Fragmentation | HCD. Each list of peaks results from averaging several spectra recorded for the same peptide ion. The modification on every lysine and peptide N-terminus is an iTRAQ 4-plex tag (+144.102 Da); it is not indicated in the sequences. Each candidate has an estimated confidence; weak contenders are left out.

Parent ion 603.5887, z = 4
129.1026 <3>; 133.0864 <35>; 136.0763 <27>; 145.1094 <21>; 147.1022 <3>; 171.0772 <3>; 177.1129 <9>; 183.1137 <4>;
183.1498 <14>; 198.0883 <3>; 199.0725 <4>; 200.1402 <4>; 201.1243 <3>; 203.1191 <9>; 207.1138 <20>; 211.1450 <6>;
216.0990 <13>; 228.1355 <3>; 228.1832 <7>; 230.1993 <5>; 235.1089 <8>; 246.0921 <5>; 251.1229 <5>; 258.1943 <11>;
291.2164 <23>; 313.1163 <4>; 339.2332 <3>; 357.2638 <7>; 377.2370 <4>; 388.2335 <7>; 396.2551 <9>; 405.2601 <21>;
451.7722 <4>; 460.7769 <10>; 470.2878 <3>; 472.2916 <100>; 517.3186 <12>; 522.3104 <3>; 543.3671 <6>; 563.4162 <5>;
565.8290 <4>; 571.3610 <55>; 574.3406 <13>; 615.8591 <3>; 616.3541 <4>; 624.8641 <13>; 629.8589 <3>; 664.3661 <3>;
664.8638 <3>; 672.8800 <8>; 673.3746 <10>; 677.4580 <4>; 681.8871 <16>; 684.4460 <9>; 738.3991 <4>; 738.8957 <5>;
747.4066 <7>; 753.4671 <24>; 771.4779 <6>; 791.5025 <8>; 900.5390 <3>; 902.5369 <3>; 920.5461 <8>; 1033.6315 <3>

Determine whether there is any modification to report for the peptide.
No.

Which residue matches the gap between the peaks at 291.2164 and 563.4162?
Spacing 272.1998 -> lysine (K) with an iTRAQ 4-plex tag, residue mass 272.1970.

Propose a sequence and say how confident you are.
IVDVISFMNTNLENNKK, very high

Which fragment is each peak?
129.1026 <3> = n/a; 133.0864 <35> = n/a; 136.0763 <27> = n/a; 145.1094 <21> = tag ion; 147.1022 <3> = n/a; 171.0772 <3> = n/a; 177.1129 <9> = n/a; 183.1137 <4> = int IS-H2O;
183.1498 <14> = n/a; 198.0883 <3> = int NT-H2O; 199.0725 <4> = n/a; 200.1402 <4> = int NL-CO; 201.1243 <3> = int IS; 203.1191 <9> = n/a; 207.1138 <20> = int SF-CO; 211.1450 <6> = n/a;
216.0990 <13> = int NT; 228.1355 <3> = int NL; 228.1832 <7> = n/a; 230.1993 <5> = a1; 235.1089 <8> = int SF; 246.0921 <5> = int MN; 251.1229 <5> = n/a; 258.1943 <11> = b1;
291.2164 <23> = y1; 313.1163 <4> = n/a; 339.2332 <3> = y3^2+; 357.2638 <7> = b2; 377.2370 <4> = n/a; 388.2335 <7> = n/a; 396.2551 <9> = y4^2+; 405.2601 <21> = n/a;
451.7722 <4> = y5-H2O^2+; 460.7769 <10> = y5^2+; 470.2878 <3> = n/a; 472.2916 <100> = b3; 517.3186 <12> = y6^2+; 522.3104 <3> = n/a; 543.3671 <6> = a4; 563.4162 <5> = y2;
565.8290 <4> = y7-NH3^2+; 571.3610 <55> = b4; 574.3406 <13> = y7^2+; 615.8591 <3> = y8-H2O^2+; 616.3541 <4> = y8-NH3^2+; 624.8641 <13> = y8^2+; 629.8589 <3> = n/a; 664.3661 <3> = n/a;
664.8638 <3> = n/a; 672.8800 <8> = y9-H2O^2+; 673.3746 <10> = y9-NH3^2+; 677.4580 <4> = y3; 681.8871 <16> = y9^2+; 684.4460 <9> = b5; 738.3991 <4> = y10-H2O^2+; 738.8957 <5> = y10-NH3^2+;
747.4066 <7> = y10^2+; 753.4671 <24> = b6-H2O; 771.4779 <6> = b6; 791.5025 <8> = y4; 900.5390 <3> = b7-H2O; 902.5369 <3> = y5-H2O; 920.5461 <8> = y5; 1033.6315 <3> = y6

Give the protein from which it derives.
Adenylosuccinate synthetase (Adss, Q8IDF6), residues 209 to 225.

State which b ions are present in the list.
b1, b2, b3, b4, b5 and b6.